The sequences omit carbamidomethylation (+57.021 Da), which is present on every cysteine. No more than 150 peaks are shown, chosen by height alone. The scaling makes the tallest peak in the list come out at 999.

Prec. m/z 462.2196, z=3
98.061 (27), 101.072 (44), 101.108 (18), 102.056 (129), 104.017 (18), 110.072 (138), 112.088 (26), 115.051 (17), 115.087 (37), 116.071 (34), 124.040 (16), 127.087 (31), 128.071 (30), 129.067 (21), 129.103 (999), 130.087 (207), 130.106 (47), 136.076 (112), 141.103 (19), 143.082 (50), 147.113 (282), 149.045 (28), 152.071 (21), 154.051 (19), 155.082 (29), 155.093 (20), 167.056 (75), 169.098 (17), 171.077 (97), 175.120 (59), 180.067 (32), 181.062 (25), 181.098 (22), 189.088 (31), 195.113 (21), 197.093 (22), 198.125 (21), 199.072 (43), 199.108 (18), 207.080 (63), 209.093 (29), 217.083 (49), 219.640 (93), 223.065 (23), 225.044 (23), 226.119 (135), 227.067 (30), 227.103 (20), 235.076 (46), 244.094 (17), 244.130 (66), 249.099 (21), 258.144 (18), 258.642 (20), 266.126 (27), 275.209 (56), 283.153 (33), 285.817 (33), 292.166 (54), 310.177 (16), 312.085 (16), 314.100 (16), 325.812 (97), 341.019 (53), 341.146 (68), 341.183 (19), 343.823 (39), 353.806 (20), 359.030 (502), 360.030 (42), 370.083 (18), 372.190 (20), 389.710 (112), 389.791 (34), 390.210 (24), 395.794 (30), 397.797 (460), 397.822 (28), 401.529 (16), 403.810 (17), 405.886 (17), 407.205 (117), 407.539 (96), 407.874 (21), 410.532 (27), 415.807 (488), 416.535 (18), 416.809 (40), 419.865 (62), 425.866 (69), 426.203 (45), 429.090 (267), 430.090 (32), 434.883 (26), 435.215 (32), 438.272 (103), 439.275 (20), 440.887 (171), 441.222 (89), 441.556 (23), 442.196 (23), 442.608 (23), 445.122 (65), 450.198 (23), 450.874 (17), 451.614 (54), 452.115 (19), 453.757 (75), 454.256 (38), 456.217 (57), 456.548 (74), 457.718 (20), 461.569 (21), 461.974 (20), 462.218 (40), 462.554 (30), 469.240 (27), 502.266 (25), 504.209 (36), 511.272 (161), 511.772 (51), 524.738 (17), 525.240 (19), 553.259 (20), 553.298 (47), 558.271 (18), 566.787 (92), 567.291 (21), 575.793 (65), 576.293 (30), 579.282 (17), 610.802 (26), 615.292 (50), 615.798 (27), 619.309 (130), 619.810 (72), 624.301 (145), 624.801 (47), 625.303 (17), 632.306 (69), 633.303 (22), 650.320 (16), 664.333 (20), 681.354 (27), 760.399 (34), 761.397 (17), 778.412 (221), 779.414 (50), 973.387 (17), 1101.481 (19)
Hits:
#1 M(+15.99)SEDKPQDYKK	near certain
Monoisotopic mass: 1383.6340 Da
Precursor error: +2.1 ppm
Backbone bonds with an ion: 10 of 10
Taxon: Homo sapiens
Neutral mass: 1383.637 Da
Peak identities: imm. Q at 101.072, imm. K at 101.108, imm. E at 102.056, y1-H2O at 129.103, y1-NH3 at 130.087, y1-H2O 13C at 130.106, imm. Y at 136.076, y1 at 147.113, b2-CH4SO at 171.077, a2 at 207.080, y3²⁺ at 219.640, b2 at 235.076, y2 at 275.209, int(PQD) at 341.146, y5²⁺ at 341.183, y6²⁺ at 389.710, y6²⁺ 13C at 390.210, y3 at 438.272, y3 13C at 439.275, p-CH4SO³⁺ at 440.887, p-CH4SO³⁺ 13C at 441.222, p-CH4SO³⁺ 13C2 at 441.556, y7²⁺ at 453.757, y7²⁺ 13C at 454.256, p-H2O³⁺ at 456.217, p-NH3³⁺ at 456.548, p³⁺ at 462.218, p³⁺ 13C at 462.554, int(DKPQ) at 469.240, y8-H2O²⁺ at 502.266, int(PQDY) at 504.209, y8²⁺ at 511.272, y8²⁺ 13C at 511.772, y4 at 553.298, y9-H2O²⁺ at 566.787, y9-H2O²⁺ 13C at 567.291, y9²⁺ at 575.793, y9²⁺ 13C at 576.293, y10-NH3²⁺ at 610.802, y10²⁺ at 619.309, y10²⁺ 13C at 619.810, int(PQDYK) at 632.306, y5-NH3 at 664.333, y5 at 681.354, y6-H2O at 760.399, y6-H2O 13C at 761.397, y6 at 778.412, y6 13C at 779.414

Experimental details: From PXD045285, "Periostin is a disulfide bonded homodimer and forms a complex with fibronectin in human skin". The sample analysed here came from Homo sapiens. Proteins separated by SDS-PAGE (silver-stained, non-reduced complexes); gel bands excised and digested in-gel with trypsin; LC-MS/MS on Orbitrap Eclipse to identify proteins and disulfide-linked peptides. Experimental condition: material: pulmonary fibroblasts; fraction: gel band 7; extract: silver-stained gel band, in-gel tryptic digest. The proteins had been digested by trypsin. Acquisition details: instrument Orbitrap Eclipse, fragmentation HCD.